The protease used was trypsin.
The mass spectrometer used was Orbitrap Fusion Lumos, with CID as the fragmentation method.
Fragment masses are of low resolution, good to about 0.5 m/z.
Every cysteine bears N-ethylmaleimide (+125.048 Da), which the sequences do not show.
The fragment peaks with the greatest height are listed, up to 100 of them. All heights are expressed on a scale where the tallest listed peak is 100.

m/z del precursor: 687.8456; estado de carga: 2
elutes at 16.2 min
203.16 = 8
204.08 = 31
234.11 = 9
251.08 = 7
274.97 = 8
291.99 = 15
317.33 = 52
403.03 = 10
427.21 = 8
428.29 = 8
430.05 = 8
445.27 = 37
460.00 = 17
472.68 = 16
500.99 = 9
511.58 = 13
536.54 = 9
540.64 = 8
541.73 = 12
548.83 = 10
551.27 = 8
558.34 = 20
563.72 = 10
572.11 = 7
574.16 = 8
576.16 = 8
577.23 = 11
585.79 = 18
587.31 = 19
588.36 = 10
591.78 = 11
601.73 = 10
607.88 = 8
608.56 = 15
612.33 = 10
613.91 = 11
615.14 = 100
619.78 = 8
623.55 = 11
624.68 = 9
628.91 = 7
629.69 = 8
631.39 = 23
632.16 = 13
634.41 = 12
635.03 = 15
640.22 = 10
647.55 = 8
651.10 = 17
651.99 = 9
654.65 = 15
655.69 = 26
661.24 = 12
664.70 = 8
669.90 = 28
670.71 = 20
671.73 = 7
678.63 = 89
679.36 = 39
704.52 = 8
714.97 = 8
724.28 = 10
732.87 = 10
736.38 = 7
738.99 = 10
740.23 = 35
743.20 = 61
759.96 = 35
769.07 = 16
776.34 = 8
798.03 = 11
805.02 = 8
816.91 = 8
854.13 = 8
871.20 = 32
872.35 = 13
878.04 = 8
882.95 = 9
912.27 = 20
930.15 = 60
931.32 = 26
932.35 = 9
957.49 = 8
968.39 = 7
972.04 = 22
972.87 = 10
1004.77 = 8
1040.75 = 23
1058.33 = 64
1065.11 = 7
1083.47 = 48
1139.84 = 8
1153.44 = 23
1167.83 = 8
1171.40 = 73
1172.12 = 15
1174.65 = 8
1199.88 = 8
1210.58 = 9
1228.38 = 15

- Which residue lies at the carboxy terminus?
  Lysine, i.e. K.

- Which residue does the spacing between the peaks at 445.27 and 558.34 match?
  The residue mass of leucine or isoleucine (L/I) is 113.08, which matches the gap of 113.07.

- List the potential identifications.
  ASDETQQGLQIGK - secure, 99%

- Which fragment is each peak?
  y_2 +GK 204.08, y_3 +I 317.33, y_4 +Q 445.27, y_5 +L 558.34, y_6 +G 615.14, y_7 +Q 743.20, y_8 +Q 871.20, y_10^2 +ET 551.27, b_4 403.03, b_7 +TQQ 759.96, b_9 +GL 930.15, b_10 +Q 1058.33, b_11 +I 1171.40, b_12 +G 1228.38, y_4-18 427.21, b_9-18 912.27, b_11-18 1153.44, precursor-18^2 678.63, y_8 iso1 872.35, b_9 iso1 931.32

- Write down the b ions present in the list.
  b4, b7, b9, b10, b11 and b12.

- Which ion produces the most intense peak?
  m/z 615.14 corresponds to y_6, i.e. the last 6 residues (GLQIGK), charge 1+.

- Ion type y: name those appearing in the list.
  y2, y3, y4, y5, y6, y7, y8 and y10.

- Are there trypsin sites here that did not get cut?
  Missed sites: 0.